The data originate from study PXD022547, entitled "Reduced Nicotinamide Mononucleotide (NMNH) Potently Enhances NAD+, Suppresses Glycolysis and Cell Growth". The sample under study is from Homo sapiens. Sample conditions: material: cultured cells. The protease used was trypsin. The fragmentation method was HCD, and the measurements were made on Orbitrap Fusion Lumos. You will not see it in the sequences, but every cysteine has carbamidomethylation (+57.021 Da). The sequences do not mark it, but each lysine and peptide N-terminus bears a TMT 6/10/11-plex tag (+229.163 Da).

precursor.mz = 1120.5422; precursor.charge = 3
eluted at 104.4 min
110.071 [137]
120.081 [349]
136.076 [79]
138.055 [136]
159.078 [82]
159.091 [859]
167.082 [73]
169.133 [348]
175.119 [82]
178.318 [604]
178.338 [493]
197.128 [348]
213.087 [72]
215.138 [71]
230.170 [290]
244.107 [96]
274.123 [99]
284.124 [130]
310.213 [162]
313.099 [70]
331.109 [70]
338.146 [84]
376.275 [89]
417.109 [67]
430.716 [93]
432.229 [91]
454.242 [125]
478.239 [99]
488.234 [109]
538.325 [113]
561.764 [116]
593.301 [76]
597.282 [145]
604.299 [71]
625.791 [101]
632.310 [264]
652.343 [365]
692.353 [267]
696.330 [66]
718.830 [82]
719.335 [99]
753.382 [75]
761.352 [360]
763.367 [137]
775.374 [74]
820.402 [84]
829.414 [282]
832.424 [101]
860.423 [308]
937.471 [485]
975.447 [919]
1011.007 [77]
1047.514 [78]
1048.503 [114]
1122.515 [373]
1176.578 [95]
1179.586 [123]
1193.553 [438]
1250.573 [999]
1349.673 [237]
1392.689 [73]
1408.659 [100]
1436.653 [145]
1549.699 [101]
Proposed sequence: SDAEEVDFAGWLCSTIGLNQPSTPTHAAGV, probability 99%
Mods: only the fixed ones
Theoretical neutral mass: 3358.5979 Da
Share of listed intensity explained: 62%
Cleavages seen: 15 of 29
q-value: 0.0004
Protein: Dual specificity mitogen-activated protein kinase kinase 1 (MAP2K1, Q02750)
Location: 364-393
Order not shown by the fragments: S1-D2, A3-E4, L12-I16, G17-L18, N19-Q20, P21-S22, P24-T25, H26-V30
Marked peaks: 454.242: y(5), 652.343: y(7), 753.382: y(8), 937.471: y(10), 1179.586: y(12), 1349.673: y(14), 432.229: b(2), 632.310: b(4), 761.352: b(5), 860.423: b(6), 975.447: b(7), 1122.515: b(8), 1193.553: b(9), 1250.573: b(10), 1436.653: b(11), 1047.514: y(11)-H2O, 1048.503: y(11)-NH3, 832.424: a(6), 1408.659: a(11), 197.128: int TI-H2O, 215.138: int TI, 244.107: int GW, 274.123: int LC, 478.239: int PTHAA, 110.071: immonium H, 120.081: immonium F, 159.091: immonium W, 230.170: tag ion